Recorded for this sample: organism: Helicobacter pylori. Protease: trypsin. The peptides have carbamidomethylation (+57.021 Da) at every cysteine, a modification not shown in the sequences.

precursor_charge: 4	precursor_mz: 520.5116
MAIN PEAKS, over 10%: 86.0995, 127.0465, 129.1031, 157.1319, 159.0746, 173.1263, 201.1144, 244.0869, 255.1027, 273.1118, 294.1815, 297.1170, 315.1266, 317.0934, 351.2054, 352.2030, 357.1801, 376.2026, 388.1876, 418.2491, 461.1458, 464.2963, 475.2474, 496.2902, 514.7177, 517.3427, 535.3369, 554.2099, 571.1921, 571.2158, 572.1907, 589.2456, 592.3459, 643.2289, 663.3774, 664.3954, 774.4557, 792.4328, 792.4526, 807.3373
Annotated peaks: 294.18 [y2]; 351.21 [y3]; 592.35 [y6]; 663.38 [y7]; 792.43 [y8]; 129.10 [y1-H2O]; 571.22 [b6-H2O]; 572.19 [b6-NH3]; 643.23 [b7-NH3]; 357.18 [DQI internal]
Proposed sequence: GNTSNDASLADQIEAGAIGFK (fairly high)
Calculated mass: 2077.9916 Da
Intensity explained: 37%
Backbone bonds with an ion: 5 of 20
Protein: Urease subunit beta (ureB, A0A086RWB6)
Residues: 199-219
Stretches of unproven order: G1-I13, G16-I18, F20-K21